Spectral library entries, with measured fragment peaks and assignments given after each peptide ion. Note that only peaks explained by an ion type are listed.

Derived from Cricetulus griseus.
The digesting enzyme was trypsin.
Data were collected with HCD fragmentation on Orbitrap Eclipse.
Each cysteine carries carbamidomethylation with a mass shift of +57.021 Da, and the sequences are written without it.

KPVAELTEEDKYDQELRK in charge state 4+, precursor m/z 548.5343
169.133, 331 PV-CO internal
171.112, 286 VA internal
197.128, 225 PV internal
203.102, 96 TE-CO internal
226.155, 101 b2
231.096, 122 TE internal
328.690, 122 y5-NH3^2
370.222, 106 b7^2
396.261, 119 b4
397.208, 176 PVAE internal
416.297, 162 y3
476.248, 117 y7^2
508.274, 128 b5-NH3
518.585, 175 y12^3
525.302, 999 b5
540.291, 326 y8^2
544.032, 243 precursor-H2O^4
544.280, 320 precursor-NH3^4
545.341, 167 y4
597.808, 436 y9^2
638.385, 662 b6
653.321, 424 y10-H2O^2
662.328, 632 y10^2
688.342, 331 y17^3
717.843, 490 y11-H2O^2
721.425, 130 b7-H2O
726.849, 831 y11^2
739.438, 161 b7
759.875, 116 b13^2
768.368, 171 y12-H2O^2
777.374, 882 y12^2
788.419, 165 y6
833.908, 184 y13^2
933.955, 321 y15^2
951.484, 272 y7
Reliability: almost certain

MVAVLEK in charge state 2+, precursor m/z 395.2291
84.044, 136 E-H2O immonium
84.081, 96 K-NH3 immonium
86.096, 999 L/I immonium
102.055, 164 E immonium
104.053, 438 M immonium
129.102, 192 y1-H2O
130.086, 44 y1-NH3
143.118, 121 VA-CO internal
147.113, 162 y1
171.113, 100 VA internal
203.121, 767 a2
231.116, 154 b2
243.134, 62 LE internal
258.144, 56 y2-H2O
270.182, 43 VAV internal
276.156, 120 y2
284.197, 67 AVL internal
302.152, 34 b3
371.229, 85 y3-H2O
389.240, 133 y3
488.303, 59 y4
559.345, 524 y5
658.413, 243 y6
Reliability: almost certain

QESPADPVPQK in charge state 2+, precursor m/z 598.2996
129.102, 203 y1-H2O
147.112, 133 y1
197.129, 121 PV internal
213.087, 67 DP internal
226.118, 226 PQ internal
230.113, 157 a2
240.096, 161 b2-H2O
241.081, 147 b2-NH3
258.108, 240 b2
284.124, 272 PAD internal
327.129, 108 b3-H2O
328.113, 76 b3-NH3
345.140, 76 b3
372.224, 999 y3
426.234, 287 y8^2
480.244, 73 PADPV internal
568.346, 497 y5
589.300, 323 precursor-H2O^2
610.246, 289 b6-H2O
683.373, 117 y6
754.403, 83 y7
851.461, 300 y8
938.486, 383 y9
Reliability: almost certain